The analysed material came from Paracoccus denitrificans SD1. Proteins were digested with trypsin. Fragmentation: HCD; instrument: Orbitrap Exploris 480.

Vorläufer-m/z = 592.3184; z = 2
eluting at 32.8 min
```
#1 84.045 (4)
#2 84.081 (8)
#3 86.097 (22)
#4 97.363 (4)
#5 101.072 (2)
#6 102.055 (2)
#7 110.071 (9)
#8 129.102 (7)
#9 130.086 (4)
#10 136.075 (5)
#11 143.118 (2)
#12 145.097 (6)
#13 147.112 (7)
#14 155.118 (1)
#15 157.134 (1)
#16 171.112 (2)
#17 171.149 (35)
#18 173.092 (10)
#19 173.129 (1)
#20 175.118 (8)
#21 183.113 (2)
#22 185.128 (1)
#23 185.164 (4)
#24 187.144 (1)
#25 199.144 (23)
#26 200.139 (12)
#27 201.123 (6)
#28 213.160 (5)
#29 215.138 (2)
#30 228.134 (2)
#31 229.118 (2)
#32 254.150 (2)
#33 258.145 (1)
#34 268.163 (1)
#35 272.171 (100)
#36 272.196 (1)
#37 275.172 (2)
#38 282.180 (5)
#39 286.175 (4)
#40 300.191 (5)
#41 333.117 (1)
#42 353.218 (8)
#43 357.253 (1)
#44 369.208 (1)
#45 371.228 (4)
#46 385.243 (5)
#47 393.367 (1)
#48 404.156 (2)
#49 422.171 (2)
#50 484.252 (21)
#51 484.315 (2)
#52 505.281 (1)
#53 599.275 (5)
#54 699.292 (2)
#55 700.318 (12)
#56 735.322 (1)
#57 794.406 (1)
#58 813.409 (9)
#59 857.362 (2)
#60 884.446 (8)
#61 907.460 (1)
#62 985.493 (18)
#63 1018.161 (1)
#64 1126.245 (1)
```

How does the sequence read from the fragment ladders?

The neutral mass calculated from the precursor m/z 592.3184 and charge 2+ is 1182.622 Da.

Reading from the C-terminal end, the y series starts at water plus a proton (19.018):
y1 175.118: +156.100 = R
y2 272.171: +97.053 = P
y4 484.252: +212.081 = a gap, perhaps D + P
y5 599.275: +115.023 = D
y6 700.318: +101.043 = T
y7 813.409: +113.091 = L/I
y8 884.446: +71.037 = A
y9 985.493: +101.047 = T
Step from the last y ion to MH+: 198.14 = tentatively V + V

b series, reading in from the N-terminus, initial value a proton (1.007):
b2 199.144: +198.137 = tentatively V + V
b3 300.191: +101.047 = T
b4 371.228: +71.037 = A
b5 484.315: +113.087 = L/I

Together the steps give [198.137 Da]TALTD[212.081 Da]PR, with each open stretch written as its mass. Any L could be I.

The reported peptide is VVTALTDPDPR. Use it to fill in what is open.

VV weighs 198.137, for the gap of 198.137.
PD weighs 212.080, for the gap of 212.081.
Peptide mass: 1182.624 Da (calculated).

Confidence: 99%
Ion assignments: 86.097 = imm(L/I) | 145.097 = int TA-CO | 157.134 = int AL-CO | 171.149 = a2 | 173.092 = int TA | 173.129 = int VT-CO | 175.118 = y1 | 183.113 = int VT-H2O | 185.128 = int AL | 187.144 = int LT-CO | 199.144 = b2 | 201.123 = int VT | 215.138 = int LT | 268.163 = int TAL-H2O | 272.171 = y2 | 272.196 = a3 | 282.180 = b3-H2O | 286.175 = int TAL | 300.191 = b3 | 353.218 = b4-H2O | 371.228 = b4 | 385.243 = int VTAL | 484.252 = y4 | 484.315 = b5 | 599.275 = y5 | 700.318 = y6 | 813.409 = y7 | 884.446 = y8 | 985.493 = y9